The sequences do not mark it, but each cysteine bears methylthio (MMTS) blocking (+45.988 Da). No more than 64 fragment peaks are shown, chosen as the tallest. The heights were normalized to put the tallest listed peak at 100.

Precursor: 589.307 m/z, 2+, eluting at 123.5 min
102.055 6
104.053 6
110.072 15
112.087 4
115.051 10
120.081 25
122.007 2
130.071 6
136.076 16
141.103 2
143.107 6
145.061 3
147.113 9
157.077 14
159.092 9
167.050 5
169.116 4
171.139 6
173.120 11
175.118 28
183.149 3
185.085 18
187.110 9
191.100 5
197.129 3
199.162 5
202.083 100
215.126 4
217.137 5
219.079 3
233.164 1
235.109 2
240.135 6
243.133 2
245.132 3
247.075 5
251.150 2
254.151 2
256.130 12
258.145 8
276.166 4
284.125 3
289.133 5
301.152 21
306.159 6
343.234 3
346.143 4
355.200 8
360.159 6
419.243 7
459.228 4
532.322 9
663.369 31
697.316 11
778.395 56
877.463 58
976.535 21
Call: SNVVDMLIMR
Reliability: 0.99
Modifications: none
Bond coverage: 8 of 9
Neutral mass: 1176.599 Da
Fragment assignments: y1 = 175.118, y2 = 306.159, y3 = 419.243, y4 = 532.322, y5 = 663.369, y6 = 778.395, y7 = 877.463, y8 = 976.535, b2 = 202.083, b3 = 301.152, y2-NH3 = 289.133, b3-NH3 = 284.125, internal ML-CO = 217.137, internal DM-CO = 219.079, internal ML = 245.132, internal DM = 247.075, internal VDM = 346.143, internal DML = 360.159, internal VDML = 459.228, imm. M = 104.053, imm. R-NH3 = 112.087

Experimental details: The origin of the sample is Gallus gallus. Conditions of this sample: strain: specific-pathogen-free White Leghorn; material: spleen; time: 4 days post-infection. Protein cleavage by trypsin. Instrument | Q Exactive.